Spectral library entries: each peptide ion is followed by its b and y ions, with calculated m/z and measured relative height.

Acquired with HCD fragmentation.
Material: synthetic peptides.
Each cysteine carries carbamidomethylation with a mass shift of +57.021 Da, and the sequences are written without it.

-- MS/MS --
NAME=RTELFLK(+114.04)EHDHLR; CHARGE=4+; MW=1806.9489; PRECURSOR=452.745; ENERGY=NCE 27
ProductMz	norm. int.	assignment
175.1190	7	y(1)
213.1346	4	y(3)^2
258.1561	4	b(2)
270.6481	2	y(4)^2
288.2030	5	y(2)
339.1775	3	y(5)^2
387.1987	62	b(3)
387.8756	8	y(8)^3
403.6988	5	y(6)^2
425.2619	14	y(3)
436.8984	10	y(9)^3
500.2827	89	b(4)
524.7678	76	y(7)^2
540.2889	8	y(4)
581.3098	100	y(8)^2
647.3511	45	b(5)
654.8440	46	y(9)^2
677.3478	13	y(5)
711.3860	4	y(10)^2
760.4352	4	b(6)
806.3904	13	y(6)
1048.5283	2	y(7)

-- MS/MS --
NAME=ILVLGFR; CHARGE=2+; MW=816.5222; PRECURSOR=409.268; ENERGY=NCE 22
ProductMz	norm. int.	assignment
175.1190	1	y(1)
227.1754	53	b(2)
296.1843	4	y(5)^2
322.1874	1	y(2)
326.2438	13	b(3)
352.7263	2	y(6)^2
379.2088	21	y(3)
439.3279	1	b(4)
492.2929	37	y(4)
591.3613	100	y(5)
704.4454	15	y(6)

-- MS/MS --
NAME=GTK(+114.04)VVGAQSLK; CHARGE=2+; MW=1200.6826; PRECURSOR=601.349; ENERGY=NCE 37
ProductMz	norm. int.	assignment
147.1128	20	y(1)
159.0764	4	b(2)
260.1969	9	y(2)
347.2289	27	y(3)
401.2143	33	b(3)
475.2875	11	y(4)
500.2827	11	b(4)
522.3140	5	y(9)^2
546.3246	13	y(5)
572.8379	2	y(10)^2
599.3511	4	b(5)
603.3461	75	y(6)
702.4145	100	y(7)
727.4097	1	b(7)
801.4828	59	y(8)
942.5003	1	b(9)
1043.6207	5	y(9)

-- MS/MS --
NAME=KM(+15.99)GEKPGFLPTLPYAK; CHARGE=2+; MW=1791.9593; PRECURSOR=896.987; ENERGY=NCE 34
ProductMz	norm. int.	assignment
147.1128	12	y(1)
218.1499	39	y(2)
276.1376	5	b(2)
333.1591	6	b(3)
381.2133	14	y(3)
462.2017	6	b(4)
478.2660	100	y(4)
502.7653	3	b(9)^2
551.2917	2	b(10)^2
590.2966	9	b(5)
591.3501	9	y(5)
601.8156	4	b(11)^2
658.3575	4	b(12)^2
666.3897	2	y(12)^2
687.3494	1	b(6)
692.3978	2	y(6)
788.4156	3	b(14)^2
789.4505	30	y(7)
891.4393	2	b(8)
902.5346	6	y(8)
1004.5234	7	b(9)
1049.6030	1	y(9)
1101.5762	1	b(10)
1106.6245	3	y(10)
1202.6238	2	b(11)
1203.6772	32	y(11)
1315.7079	5	b(12)
1331.7722	3	y(12)
1517.8362	2	y(14)

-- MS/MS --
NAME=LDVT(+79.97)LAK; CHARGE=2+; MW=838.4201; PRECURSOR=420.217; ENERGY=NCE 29
ProductMz	norm. int.	assignment
147.1128	57	y(1)
218.1499	34	y(2)
229.1183	62	b(2)
331.2340	31	y(3)
509.2007	7	b(4)
611.3164	24	y(5)
726.3433	100	y(6)

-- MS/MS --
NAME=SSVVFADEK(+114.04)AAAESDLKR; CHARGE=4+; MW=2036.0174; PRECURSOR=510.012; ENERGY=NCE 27
ProductMz	norm. int.	assignment
175.0713	34	b(2)
175.1190	20	y(1)
208.6526	6	y(3)^2
274.1397	18	b(3)
303.2139	4	y(2)
309.6821	11	y(5)^2
373.2082	10	b(4)
374.2034	8	y(6)^2
401.5544	6	y(10)^3
409.7220	17	y(7)^2
416.2980	8	y(3)
444.5686	5	y(11)^3
445.2405	24	y(8)^2
480.7591	31	y(9)^2
482.9109	9	y(12)^3
506.5900	17	y(13)^3
531.3250	6	y(4)
555.6128	99	y(14)^3
588.6356	65	y(15)^3
601.8280	19	y(10)^2
618.3569	22	y(5)
621.6584	17	y(16)^3
666.3493	17	y(11)^2
723.8628	42	y(12)^2
747.3995	19	y(6)
759.3813	100	y(13)^2
818.4366	19	y(7)
832.9155	95	y(14)^2
882.4498	14	y(15)^2
889.4738	14	y(8)
960.5109	11	y(9)

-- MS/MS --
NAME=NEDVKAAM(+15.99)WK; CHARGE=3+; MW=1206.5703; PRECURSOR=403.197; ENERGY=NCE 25
ProductMz	norm. int.	assignment
147.1128	25	y(1)
240.6174	4	y(3)^2
244.0928	15	b(2)
276.1360	8	y(4)^2
311.6545	10	y(5)^2
333.1921	23	y(2)
359.1198	8	b(3)
375.7020	69	y(6)^2
425.2362	100	y(7)^2
480.2275	46	y(3)
482.7497	81	y(8)^2
547.2710	42	y(9)^2
551.2646	38	y(4)
622.3018	88	y(5)
750.3967	12	y(6)

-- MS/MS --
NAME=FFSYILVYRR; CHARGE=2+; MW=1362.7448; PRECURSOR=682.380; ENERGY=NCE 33
ProductMz	norm. int.	assignment
175.1190	100	y(1)
295.1441	63	b(2)
331.2201	6	y(2)
353.7216	7	y(5)^2
382.1761	49	b(3)
410.2636	8	y(6)^2
491.7953	17	y(7)^2
494.2834	16	y(3)
535.3113	45	y(8)^2
545.2394	9	b(4)
593.3518	22	y(4)
608.8455	38	y(9)^2
658.3235	10	b(5)
706.4359	42	y(5)
771.4076	4	b(6)
819.5200	23	y(6)
870.4760	3	b(7)
982.5833	9	y(7)
1069.6152	30	y(8)
1189.6405	27	b(9)
1216.6837	2	y(9)

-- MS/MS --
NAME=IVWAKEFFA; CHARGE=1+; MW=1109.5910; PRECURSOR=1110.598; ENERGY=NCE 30
ProductMz	norm. int.	assignment
213.1598	20	b(2)
399.2391	94	b(3)
470.2762	57	b(4)
598.3712	16	b(5)
641.3293	35	y(5)
712.3665	16	y(6)
727.4138	100	b(6)
874.4822	59	b(7)
898.4457	18	y(7)
1021.5505	15	b(8)

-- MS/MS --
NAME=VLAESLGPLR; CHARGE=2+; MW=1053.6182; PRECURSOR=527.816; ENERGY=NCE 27
ProductMz	norm. int.	assignment
175.1190	3	y(1)
213.1598	53	b(2)
284.1969	13	b(3)
385.2558	9	y(3)
413.2395	6	b(4)
421.7402	3	y(8)^2
442.2773	39	y(4)
478.2822	4	y(9)^2
500.2715	3	b(5)
555.3613	14	y(5)
613.3555	2	b(6)
642.3933	37	y(6)
771.4359	28	y(7)
842.4730	100	y(8)
955.5571	6	y(9)

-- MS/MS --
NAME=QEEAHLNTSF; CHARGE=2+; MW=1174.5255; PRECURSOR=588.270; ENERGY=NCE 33
ProductMz	norm. int.	assignment
166.0863	100	y(1)
253.1183	50	y(2)
258.1085	12	b(2)
354.1660	7	y(3)
387.1510	3	b(3)
395.1981	4	y(7)^2
411.6907	9	b(7)^2
462.2145	6	b(8)^2
505.7305	6	b(9)^2
595.2471	14	b(5)
708.3311	17	b(6)
718.3519	8	y(6)
789.3890	4	y(7)
822.3741	9	b(7)
918.4316	10	y(8)
923.4218	6	b(8)
1010.4537	3	b(9)
1047.4741	5	y(9)

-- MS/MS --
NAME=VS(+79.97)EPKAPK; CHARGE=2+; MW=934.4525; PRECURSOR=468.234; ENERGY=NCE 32
ProductMz	norm. int.	assignment
147.1128	13	y(1)
244.1656	35	y(2)
270.6788	43	y(5)^2
315.2027	23	y(3)
443.2976	5	y(4)
540.3504	100	y(5)
669.3930	5	y(6)

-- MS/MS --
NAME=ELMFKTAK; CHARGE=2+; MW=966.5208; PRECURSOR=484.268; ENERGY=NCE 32
ProductMz	norm. int.	assignment
147.1128	100	y(1)
218.1499	14	y(2)
243.1339	33	b(2)
297.6841	9	y(5)^2
319.1976	49	y(3)
363.2044	26	y(6)^2
374.1744	3	b(3)
419.7464	16	y(7)^2
447.2926	40	y(4)
594.3610	85	y(5)
725.4014	91	y(6)
821.4226	34	b(7)
838.4855	7	y(7)